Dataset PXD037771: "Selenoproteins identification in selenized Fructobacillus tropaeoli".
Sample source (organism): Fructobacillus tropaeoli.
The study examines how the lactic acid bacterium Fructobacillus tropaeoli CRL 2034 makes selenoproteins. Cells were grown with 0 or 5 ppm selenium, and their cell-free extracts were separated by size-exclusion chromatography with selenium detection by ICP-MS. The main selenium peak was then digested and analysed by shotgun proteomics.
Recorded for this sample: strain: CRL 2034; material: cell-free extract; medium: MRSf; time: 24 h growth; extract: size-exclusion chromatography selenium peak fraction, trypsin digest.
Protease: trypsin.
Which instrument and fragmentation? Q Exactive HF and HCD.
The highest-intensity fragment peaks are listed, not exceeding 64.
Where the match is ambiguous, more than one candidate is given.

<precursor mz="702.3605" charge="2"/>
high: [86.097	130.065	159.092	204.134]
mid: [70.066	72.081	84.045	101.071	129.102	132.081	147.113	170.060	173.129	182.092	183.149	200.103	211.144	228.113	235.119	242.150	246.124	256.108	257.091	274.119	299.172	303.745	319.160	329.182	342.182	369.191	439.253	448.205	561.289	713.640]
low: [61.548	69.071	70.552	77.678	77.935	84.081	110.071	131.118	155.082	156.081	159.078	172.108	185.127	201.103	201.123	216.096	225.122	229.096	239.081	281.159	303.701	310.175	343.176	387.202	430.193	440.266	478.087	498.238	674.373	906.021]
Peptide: WSIQTNILEDGK
Probability: 0.99
Modifications: none | Formula: C62H98N16O21 | Theoretical neutral mass: 1402.7092 Da | Mass error: -2.0 ppm | Intensity explained: 53% | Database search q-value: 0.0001 | Source protein: Glucokinase (FTRO_0030260, A0A3F3H0D9) | Protein positions: 31-42 | Species: Fructobacillus tropaeoli | Neutral mass: 1402.706 Da
Marked peaks:
147.11: y1
204.13: y2
319.16: y3
448.21: y4
561.29: y5
674.37: y6
274.12: b2
387.20: b3
129.10: y1-H2O
430.19: y4-H2O
256.11: b2-H2O
369.19: b3-H2O
498.24: b4-NH3
246.12: a2
173.13: internal SI-CO
201.12: internal SI
216.10: internal TN
242.15: internal IQ
329.18: internal SIQ
84.05: Imm-E-H2O
84.08: Imm-K-NH3
86.10: Imm-L/I
101.07: Imm-Q
159.09: Imm-W